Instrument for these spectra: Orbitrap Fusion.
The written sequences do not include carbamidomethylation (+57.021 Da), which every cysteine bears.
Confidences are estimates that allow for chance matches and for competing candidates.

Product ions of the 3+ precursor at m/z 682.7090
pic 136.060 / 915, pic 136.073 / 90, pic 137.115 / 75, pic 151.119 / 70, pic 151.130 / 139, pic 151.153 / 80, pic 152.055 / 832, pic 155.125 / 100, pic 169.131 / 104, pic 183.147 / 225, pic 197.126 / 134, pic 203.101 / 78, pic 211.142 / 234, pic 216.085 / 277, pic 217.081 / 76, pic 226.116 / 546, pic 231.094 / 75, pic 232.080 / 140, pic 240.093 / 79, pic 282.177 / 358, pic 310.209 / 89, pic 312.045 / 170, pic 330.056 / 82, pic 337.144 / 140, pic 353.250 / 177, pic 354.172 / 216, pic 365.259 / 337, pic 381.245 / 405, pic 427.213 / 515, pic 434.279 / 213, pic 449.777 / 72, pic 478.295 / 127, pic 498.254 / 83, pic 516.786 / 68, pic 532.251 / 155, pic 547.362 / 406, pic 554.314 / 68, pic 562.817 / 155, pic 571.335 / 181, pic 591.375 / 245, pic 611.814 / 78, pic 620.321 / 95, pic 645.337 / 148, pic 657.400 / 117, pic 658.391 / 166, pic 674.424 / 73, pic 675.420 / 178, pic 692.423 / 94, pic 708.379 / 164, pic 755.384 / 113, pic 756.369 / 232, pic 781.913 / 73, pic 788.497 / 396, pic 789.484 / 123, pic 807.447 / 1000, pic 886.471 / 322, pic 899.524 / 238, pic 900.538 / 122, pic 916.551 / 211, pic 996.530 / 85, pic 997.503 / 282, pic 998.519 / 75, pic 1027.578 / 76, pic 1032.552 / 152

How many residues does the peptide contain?
Residue count: 18.

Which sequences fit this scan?
VPLAPITDPQQLQLS(+79.97)PLK(+8.01) 0.98

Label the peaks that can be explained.
155.125 is y1 | 365.259 is y3 | 532.251 is y4 | 645.337 is y5 | 886.471 is y7 | 620.321 is y10^2 | 197.126 is b2 | 310.209 is b3 | 381.245 is b4 | 478.295 is b5 | 591.375 is b6 | 692.423 is b7 | 807.447 is b8 | 1032.552 is b10 | 137.115 is y1-H2O | 434.279 is y4-H3PO4 | 547.362 is y5-H3PO4 | 675.420 is y6-H3PO4 | 755.384 is y6-H2O | 756.369 is y6-NH3 | 788.497 is y7-H3PO4 | 916.551 is y8-H3PO4 | 996.530 is y8-H2O | 997.503 is y8-NH3 | 571.335 is y10-H3PO4^2 | 611.814 is y10-NH3^2 | 674.424 is b7-H2O | 169.131 is a2 | 353.250 is a4 | 183.147 is internal PL-CO | 211.142 is internal PL | 217.081 is internal TD | 226.116 is internal PQ | 282.177 is internal PLA | 354.172 is internal PQQ | 427.213 is internal PITD | 498.254 is internal QQLQ | 998.519 is y8-NH3 M+1